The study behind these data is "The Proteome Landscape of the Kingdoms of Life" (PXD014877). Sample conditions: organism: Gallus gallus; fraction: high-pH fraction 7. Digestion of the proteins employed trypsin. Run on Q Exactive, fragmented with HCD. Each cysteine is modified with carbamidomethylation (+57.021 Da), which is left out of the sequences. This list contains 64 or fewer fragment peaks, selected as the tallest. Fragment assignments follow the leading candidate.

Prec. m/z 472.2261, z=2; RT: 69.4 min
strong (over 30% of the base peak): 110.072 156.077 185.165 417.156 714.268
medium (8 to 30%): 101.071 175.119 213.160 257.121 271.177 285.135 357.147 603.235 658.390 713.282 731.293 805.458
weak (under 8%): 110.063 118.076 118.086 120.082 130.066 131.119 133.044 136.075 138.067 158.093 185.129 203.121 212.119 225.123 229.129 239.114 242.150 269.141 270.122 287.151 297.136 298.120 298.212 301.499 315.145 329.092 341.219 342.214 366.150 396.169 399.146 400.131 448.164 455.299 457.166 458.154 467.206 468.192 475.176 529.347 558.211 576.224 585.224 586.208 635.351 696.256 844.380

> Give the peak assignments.
156.077 is y1 +H, 417.156 is y3 +CT, 603.235 is y4 +W, 731.293 is y5 +Q, 366.150 is y5^2, 844.380 is y6 +I, 213.160 is b2 +VI, 341.219 is b3 +Q, 138.067 is y1-H2O, 239.114 is y2-H2O, 399.146 is y3-H2O, 585.224 is y4-H2O, 713.282 is y5-H2O, 714.268 is y5-NH3, 357.147 is y5-H2O^2, 185.165 is a2, 242.150 is IQ internal, 287.151 is QW-CO internal, 315.145 is QW internal, 448.164 is WCT internal, 475.176 is QWC internal, 576.224 is QWCT internal, 101.071 is Q immonium, 110.072 is H immonium, 133.044 is C(cam) immonium

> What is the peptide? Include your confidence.
* VIQWCTH - 0.99